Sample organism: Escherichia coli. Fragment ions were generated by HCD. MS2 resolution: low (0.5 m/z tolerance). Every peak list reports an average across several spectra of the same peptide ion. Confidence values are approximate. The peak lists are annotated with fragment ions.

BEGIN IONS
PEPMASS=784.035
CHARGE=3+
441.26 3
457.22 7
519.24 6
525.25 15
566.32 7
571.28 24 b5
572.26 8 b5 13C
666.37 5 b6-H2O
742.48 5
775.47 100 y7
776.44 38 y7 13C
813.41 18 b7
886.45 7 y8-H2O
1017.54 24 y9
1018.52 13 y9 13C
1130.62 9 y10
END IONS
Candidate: Q[Gln->pyro-Glu]DQTDIEMFELLEPIADGFR
Confidence: fairly confident
PTMs: cyclisation to pyroglutamate on Q1 | Elemental formula: C104H156N24O36S | Monoisotopic mass: 2349.0835 Da | Intensity explained: 85% | Source protein: Catalase-peroxidase (katG, P13029) | Residues: 561-580 | Species: Escherichia coli | Residues whose order the peaks leave open: Q1-D5, I6-E7, M8-E10, L12-E13, P14-R20